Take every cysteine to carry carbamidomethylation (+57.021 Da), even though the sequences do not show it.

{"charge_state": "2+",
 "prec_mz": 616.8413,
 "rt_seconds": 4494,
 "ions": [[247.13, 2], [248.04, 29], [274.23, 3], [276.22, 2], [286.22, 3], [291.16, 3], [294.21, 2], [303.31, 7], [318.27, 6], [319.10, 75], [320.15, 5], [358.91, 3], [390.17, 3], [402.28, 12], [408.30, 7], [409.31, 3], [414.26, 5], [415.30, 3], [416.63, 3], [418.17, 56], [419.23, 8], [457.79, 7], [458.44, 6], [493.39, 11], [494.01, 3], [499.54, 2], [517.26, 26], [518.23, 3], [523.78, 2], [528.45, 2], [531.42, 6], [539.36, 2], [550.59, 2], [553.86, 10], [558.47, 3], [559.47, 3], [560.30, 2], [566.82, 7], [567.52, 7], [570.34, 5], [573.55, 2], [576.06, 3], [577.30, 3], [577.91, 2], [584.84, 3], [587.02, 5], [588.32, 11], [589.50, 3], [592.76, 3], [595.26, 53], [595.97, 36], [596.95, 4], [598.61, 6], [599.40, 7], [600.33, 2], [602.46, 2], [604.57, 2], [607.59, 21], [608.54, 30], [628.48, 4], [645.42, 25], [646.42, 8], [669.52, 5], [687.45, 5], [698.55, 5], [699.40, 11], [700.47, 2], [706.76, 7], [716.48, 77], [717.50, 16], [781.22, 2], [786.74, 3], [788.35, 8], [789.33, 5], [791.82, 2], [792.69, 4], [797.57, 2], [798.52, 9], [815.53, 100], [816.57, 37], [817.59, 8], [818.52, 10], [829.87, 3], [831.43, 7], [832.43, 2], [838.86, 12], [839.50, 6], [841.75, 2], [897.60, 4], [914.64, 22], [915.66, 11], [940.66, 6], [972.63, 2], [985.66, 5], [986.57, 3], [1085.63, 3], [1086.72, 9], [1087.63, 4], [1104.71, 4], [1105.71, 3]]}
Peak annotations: y7 at 815.53, y6 at 716.48, b3 at 319.10, b4 at 418.17, y7 M+1 at 816.57, b2 at 248.04, b5 at 517.26, y5 at 645.42, y8 at 914.64, y6 M+1 at 717.50, y3 at 402.28, y6-NH3 at 699.40, b6 at 588.32, y9 2+ at 493.39, y8 M+1 at 915.66, y7-NH3 at 798.52, b10 at 1086.72, b4 M+1 at 419.23, y5 M+1 at 646.42, y2 at 303.31, b8 at 831.43, y4 at 531.42, y9 at 985.66, b6-H2O at 570.34, b10 M+1 at 1087.63, y9 M+1 at 986.57, a3 at 291.16, b5 M+1 at 518.23, b6 M+1 at 589.50, y2-NH3 at 286.22, b8 M+1 at 832.43, y7-H2O at 797.57, y6-NH3 M+1 at 700.47
Suggested sequence: [Carbamyl]-GFAVVANEVRK 0.90
PTMs: carbamylation on the N-terminus
Formula: C54H89N17O16
Theoretical neutral mass: 1231.6673 Da
Precursor error: +0.6 ppm
Bond coverage: 9 of 10
From protein: Heme-based aerotactic transducer HemAT (hemAT, O07621)
Organism: Bacillus subtilis
Stretches of unproven order: G1-F2

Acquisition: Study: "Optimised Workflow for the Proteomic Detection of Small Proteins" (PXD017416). Organism(s): Bacillus subtilis subsp. subtilis str. 168. It compares small protein enrichment on small-pore solid phase material, alternative proteases to trypsin (Lys-C, Arg-C, chymotrypsin) and a proteogenomic search database, and applies the protocol to cells grown under 14 conditions. Conditions of this sample: strain: 168 trp+; material: cells; extract: Lys-C digest; method: LTQ Orbitrap Elite, CID. Digested with trypsin. Fragmentation by CID. Fragment m/z values are accurate only to about 0.5.